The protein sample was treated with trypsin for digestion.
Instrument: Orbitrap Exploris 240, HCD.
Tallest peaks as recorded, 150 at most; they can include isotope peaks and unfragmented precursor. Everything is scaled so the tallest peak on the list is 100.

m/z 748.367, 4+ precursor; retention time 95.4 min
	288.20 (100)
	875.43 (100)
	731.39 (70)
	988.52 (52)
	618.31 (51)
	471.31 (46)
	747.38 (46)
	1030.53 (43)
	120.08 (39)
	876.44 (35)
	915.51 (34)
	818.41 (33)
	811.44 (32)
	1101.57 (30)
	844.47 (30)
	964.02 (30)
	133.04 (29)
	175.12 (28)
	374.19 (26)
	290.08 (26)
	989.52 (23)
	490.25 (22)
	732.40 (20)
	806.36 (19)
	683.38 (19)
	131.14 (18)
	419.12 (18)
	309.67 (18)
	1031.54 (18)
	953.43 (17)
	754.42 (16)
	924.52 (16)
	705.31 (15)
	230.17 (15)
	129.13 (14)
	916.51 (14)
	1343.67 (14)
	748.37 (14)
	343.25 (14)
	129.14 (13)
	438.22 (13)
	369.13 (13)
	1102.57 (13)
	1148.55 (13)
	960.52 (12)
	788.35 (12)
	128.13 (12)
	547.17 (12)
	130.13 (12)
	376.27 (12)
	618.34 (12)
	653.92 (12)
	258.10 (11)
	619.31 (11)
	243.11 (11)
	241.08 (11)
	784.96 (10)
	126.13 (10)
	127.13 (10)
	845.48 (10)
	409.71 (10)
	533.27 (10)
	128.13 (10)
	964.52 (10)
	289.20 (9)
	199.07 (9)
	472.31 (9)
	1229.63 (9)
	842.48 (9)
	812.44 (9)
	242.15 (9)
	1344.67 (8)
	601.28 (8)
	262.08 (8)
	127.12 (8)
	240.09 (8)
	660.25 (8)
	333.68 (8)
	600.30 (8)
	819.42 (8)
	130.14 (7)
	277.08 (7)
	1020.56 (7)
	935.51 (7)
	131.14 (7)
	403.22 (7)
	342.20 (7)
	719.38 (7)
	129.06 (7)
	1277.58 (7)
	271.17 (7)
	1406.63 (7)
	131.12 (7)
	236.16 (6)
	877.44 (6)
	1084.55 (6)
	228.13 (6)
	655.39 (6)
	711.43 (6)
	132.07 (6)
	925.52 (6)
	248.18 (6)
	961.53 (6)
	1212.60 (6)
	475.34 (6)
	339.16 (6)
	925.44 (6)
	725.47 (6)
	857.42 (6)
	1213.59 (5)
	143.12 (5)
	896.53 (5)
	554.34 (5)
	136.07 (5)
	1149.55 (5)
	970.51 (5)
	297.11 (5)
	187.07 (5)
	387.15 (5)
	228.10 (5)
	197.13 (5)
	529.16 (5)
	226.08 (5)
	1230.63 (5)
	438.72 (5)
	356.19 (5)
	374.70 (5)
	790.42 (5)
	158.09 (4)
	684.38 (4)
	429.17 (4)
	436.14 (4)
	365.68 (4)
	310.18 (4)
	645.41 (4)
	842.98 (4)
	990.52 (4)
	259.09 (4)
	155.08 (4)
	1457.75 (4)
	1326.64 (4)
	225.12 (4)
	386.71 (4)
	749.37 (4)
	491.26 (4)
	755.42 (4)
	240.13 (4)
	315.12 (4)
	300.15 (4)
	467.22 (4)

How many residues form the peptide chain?
The peptide has 24 residues.

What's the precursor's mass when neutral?
The expression (m/z − 1.00728) × 4 evaluates to 2989.439 Da.

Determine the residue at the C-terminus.
The residue is arginine (R).

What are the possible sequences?
[+229.1629]-LQM[+15.9949]EAGLC[+57.0215]EEQLNQADALLQSDIR
Match confidence: very high, 99%

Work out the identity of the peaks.
288.20 y2 | 875.43 b6 | 731.39 y6 | 988.52 b7 | 618.31 y5 | 471.31 b2 | 1030.53 y9 | 876.44 b6 iso1 | 915.51 y8 | 818.41 b5 | 811.44 b6-CH4SO | 1101.57 y10 | 844.47 y7 | 133.04 Imm-C(cam) | 175.12 y1 | 290.08 int(C[+57.0215]E) | 989.52 b7 iso1 | 490.25 y4 | 732.40 y6 iso1 | 683.38 b4-CH4SO | 131.14 tag reporter | 419.12 int(C[+57.0215]EE) | 1031.54 y9 iso1 | 754.42 b5-CH4SO | 924.52 b7-CH4SO | 230.17 tag ion | 129.13 tag reporter | 916.51 y8 iso1 | 1343.67 y12 | 343.25 b1 | 129.14 tag reporter | 369.13 int(EEQ-H2O) | 1102.57 y10 iso1 | 1148.55 b8 | 960.52 a7 | 128.13 tag reporter | 547.17 int(C[+57.0215]EEQ) | 130.13 tag reporter | 618.34 b3 | 258.10 int(EQ) | 619.31 y5 iso1 | 243.11 int(NQ) | 241.08 int(EE-H2O) | 126.13 tag reporter | 127.13 tag reporter | 845.48 y7 iso1 | 128.13 tag reporter | 289.20 y2 iso1 | 472.31 b2 iso1 | 1229.63 y11 | 812.44 b6-CH4SO iso1 | 242.15 int(QL) | 1344.67 y12 iso1 | 601.28 y5-NH3 | 262.08 int(C[+57.0215]E-CO) | 127.12 tag reporter | 240.09 int(EQ-H2O) | 600.30 y5-H2O | 819.42 b5 iso1 | 130.14 tag reporter | 277.08 int(M[+15.9949]E) | 131.14 tag reporter | 403.22 y3 | 129.06 int(AG) | 1277.58 b9 | 271.17 y2-NH3 | 1406.63 b10 | 877.44 b6 iso2 | 1084.55 y10-NH3 | 228.13 int(LN) | 925.52 b7-CH4SO iso1 | 961.53 a7 iso1 | 1212.60 y11-NH3 | 857.42 y15++ | 1213.59 b9-CH4SO | 554.34 b3-CH4SO | 1149.55 b8 iso1 | 970.51 b7-H2O | 187.07 int(AD) | 387.15 int(EEQ) | 1230.63 y11 iso1 | 356.19 int(QLN) | 790.42 a5 | 158.09 y1-NH3 | 684.38 b4-CH4SO iso1 | 429.17 int(NQAD) | 990.52 b7 iso2 | 259.09 int(EE) | 1326.64 y12-NH3 | 491.26 y4 iso1 | 755.42 b5-CH4SO iso1 | 315.12 int(QAD) | 300.15 int(DAL)

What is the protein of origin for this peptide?
Plectin (Plec, Q9QXS1), residues 549 to 572.